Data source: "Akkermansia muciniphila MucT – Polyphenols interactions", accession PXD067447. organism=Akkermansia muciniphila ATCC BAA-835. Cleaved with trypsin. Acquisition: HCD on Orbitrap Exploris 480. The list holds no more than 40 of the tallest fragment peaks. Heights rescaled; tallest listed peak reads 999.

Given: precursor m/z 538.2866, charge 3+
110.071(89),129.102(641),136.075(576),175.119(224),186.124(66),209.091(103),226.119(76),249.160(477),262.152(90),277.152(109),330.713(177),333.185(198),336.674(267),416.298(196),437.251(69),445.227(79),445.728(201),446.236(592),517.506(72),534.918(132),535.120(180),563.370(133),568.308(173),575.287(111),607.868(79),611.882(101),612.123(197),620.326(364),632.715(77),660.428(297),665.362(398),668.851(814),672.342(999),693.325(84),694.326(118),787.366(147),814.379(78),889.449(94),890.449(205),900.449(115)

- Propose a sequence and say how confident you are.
  LYPPNKLDPGQNTR
Confidence in the match: firm
Next best: n/a

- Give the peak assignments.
  175.119 y1 | 575.287 y5 | 672.342 y6 | 336.674 y6++ | 787.366 y7 | 900.449 y8 | 620.326 y11++ | 668.851 y12++ | 446.236 y12+++ | 277.152 b2 | 249.160 a2 | 437.251 int PPNK | 568.308 int PNKLD | 665.362 int PPNKLD | 136.075 imm(Y)